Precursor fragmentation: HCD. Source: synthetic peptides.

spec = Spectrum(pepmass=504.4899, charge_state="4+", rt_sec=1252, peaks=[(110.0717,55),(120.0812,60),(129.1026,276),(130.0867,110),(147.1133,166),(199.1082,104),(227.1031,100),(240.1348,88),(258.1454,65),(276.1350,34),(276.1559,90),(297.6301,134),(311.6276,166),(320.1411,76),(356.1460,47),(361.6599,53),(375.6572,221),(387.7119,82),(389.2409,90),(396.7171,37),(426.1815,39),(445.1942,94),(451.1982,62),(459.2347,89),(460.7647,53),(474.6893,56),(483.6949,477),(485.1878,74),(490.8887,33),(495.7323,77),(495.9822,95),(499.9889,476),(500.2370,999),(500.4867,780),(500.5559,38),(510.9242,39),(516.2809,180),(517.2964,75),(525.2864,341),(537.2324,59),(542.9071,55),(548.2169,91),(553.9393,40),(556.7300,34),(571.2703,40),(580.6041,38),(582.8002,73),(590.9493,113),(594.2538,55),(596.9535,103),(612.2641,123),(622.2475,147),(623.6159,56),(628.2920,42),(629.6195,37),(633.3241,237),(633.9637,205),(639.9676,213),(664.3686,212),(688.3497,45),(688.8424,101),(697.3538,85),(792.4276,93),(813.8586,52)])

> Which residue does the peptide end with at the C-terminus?
Residue: lysine (K).

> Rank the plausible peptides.
- PEEEHQTDEKQFQIEK (prob. 99%)

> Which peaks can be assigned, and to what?
110.0717 -> H immonium, 120.0812 -> F immonium, 129.1026 -> y1-H2O, 130.0867 -> y1-NH3, 147.1133 -> y1, 199.1082 -> a2, 227.1031 -> b2, 258.1454 -> y2-H2O, 276.1350 -> internal QF, 276.1559 -> y2, 311.6276 -> b5++, 356.1460 -> b3, 375.6572 -> b6++, 387.7119 -> y6-H2O++, 389.2409 -> y3, 396.7171 -> y6++, 426.1815 -> b7++, 451.1982 -> b11+++, 460.7647 -> y7++, 474.6893 -> b8-H2O++, 483.6949 -> b8++, 485.1878 -> b4, 499.9889 -> precursor-H2O++++, 500.2370 -> precursor-NH3++++, 500.4867 -> precursor-NH3++++ M+1, 510.9242 -> y12+++, 516.2809 -> y8-H2O++, 517.2964 -> y4, 525.2864 -> y8++, 542.9071 -> b13+++, 548.2169 -> b9++, 553.9393 -> y13+++, 580.6041 -> b14+++, 582.8002 -> y9++, 594.2538 -> a5, 596.9535 -> y14+++, 612.2641 -> b10++, 622.2475 -> b5, 623.6159 -> b15+++, 633.3241 -> y10++, 639.9676 -> y15+++, 664.3686 -> y5, 688.3497 -> y11-H2O++, 688.8424 -> y11-NH3++, 697.3538 -> y11++, 792.4276 -> y6, 813.8586 -> b13++

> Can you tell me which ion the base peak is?
That's precursor-NH3++++ at m/z 500.2370, in other words the whole peptide after loss of ammonia.

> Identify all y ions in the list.
y1, y2, y3, y4, y5, y6, y7, y8, y9, y10, y11, y12, y13, y14 and y15.